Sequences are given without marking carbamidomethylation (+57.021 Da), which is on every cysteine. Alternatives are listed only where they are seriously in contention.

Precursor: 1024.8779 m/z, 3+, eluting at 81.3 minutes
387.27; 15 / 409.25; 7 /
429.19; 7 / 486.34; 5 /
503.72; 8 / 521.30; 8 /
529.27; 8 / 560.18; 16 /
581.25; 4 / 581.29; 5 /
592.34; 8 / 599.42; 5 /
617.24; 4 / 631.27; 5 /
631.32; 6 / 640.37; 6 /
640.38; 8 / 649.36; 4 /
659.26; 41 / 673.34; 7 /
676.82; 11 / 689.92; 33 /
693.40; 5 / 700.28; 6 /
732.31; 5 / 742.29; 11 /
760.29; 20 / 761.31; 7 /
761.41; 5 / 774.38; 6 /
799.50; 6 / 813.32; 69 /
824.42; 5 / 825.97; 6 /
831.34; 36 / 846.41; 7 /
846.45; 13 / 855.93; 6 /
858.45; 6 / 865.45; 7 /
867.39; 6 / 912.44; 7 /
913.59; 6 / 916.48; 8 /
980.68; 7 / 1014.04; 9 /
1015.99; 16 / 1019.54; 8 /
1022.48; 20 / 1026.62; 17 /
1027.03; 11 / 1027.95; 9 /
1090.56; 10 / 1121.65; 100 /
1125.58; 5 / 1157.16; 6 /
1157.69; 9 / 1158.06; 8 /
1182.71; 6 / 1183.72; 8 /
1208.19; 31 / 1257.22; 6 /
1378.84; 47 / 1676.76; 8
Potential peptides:
- (ac)-ADSDEVTAPPAAAIAGSQPVGVNIAELVLVR - 40%
Labelled peaks: y3 387.27, y4 486.34, PPAAAI internal 521.30, b5 560.18, y5 599.42, b6 659.26, y13^2 689.92, b7-H2O 742.29, b7 760.29, y7 799.50, b8-H2O 813.32, y16^2 825.97, b8 831.34, y9 1026.62, y23^2 1121.65, y24^2 1157.16, y11 1182.71, y11 13C 1183.72, y26^2 1257.22, y13 1378.84, b18-H2O 1676.76

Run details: Source species: Arabidopsis thaliana. Sample conditions: extract: IgG bead affinity purification, in-gel tryptic digest. Protease: trypsin. Data were collected on maXis.